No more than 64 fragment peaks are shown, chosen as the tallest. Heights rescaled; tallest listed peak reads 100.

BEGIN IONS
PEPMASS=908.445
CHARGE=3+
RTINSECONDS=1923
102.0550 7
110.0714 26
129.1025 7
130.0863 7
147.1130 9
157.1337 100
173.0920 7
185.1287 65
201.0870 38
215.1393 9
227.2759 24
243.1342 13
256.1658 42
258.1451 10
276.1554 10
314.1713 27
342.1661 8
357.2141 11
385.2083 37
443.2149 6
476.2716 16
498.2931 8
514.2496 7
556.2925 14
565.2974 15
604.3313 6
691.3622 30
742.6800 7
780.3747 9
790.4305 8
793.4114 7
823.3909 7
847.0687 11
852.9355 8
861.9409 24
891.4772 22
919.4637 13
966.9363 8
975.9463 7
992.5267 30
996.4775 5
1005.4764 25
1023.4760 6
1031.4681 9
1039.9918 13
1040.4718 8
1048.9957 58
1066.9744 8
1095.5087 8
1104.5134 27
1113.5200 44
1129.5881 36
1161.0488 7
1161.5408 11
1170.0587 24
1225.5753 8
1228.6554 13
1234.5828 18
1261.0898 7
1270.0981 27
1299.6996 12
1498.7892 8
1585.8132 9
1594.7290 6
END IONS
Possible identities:
1) AIAELESGDDHSAQAVHTTVSQSLEK	0.99
Chemical formula: C113H183N33O45 | Matched intensity: 90% | Cleavages seen: 21 of 25 | Precursor neutral mass: 2722.313 Da | Cleavage: one end was not made by the enzyme | Order taken from the database: A1-I2, G8-D9, A13-Q14, S23-L24
Assigned peaks: 147.1130 (y1); 276.1554 (y2); 476.2716 (y4); 604.3313 (y5); 691.3622 (y6); 790.4305 (y7); 891.4772 (y8); 992.5267 (y9); 1129.5881 (y10); 565.2974 (y10(2+)); 1228.6554 (y11); 1299.6996 (y12); 1498.7892 (y14); 1585.8132 (y15); 793.4114 (y15(2+)); 861.9409 (y16(2+)); 919.4637 (y17(2+)); 1005.4764 (y19(2+)); 1048.9957 (y20(2+)); 1113.5200 (y21(2+)); 1170.0587 (y22(2+)); 1234.5828 (y23(2+)); 823.3909 (y23(3+)); 1270.0981 (y24(2+)); 847.0687 (y24(3+)); 185.1287 (b2); 256.1658 (b3); 385.2083 (b4); 498.2931 (b5); 1594.7290 (b16); 129.1025 (y1-H2O); 130.0863 (y1-NH3); 258.1451 (y2-H2O); 556.2925 (y10-H2O(2+)); 852.9355 (y16-H2O(2+)); 996.4775 (y19-H2O(2+)); 1039.9918 (y20-H2O(2+)); 1104.5134 (y21-H2O(2+)); 1161.0488 (y22-H2O(2+)); 1161.5408 (y22-NH3(2+)); 1225.5753 (y23-H2O(2+)); 1261.0898 (y24-H2O(2+)); 157.1337 (a2); 357.2141 (a4); 173.0920 (internal AE-CO); 201.0870 (internal AE); 215.1393 (internal EL-CO); 243.1342 (internal EL); 314.1713 (internal IAE); 443.2149 (internal AELE); 102.0550 (immonium E); 110.0714 (immonium H)

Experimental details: Protein cleavage by trypsin. Ion dissociation was performed by HCD.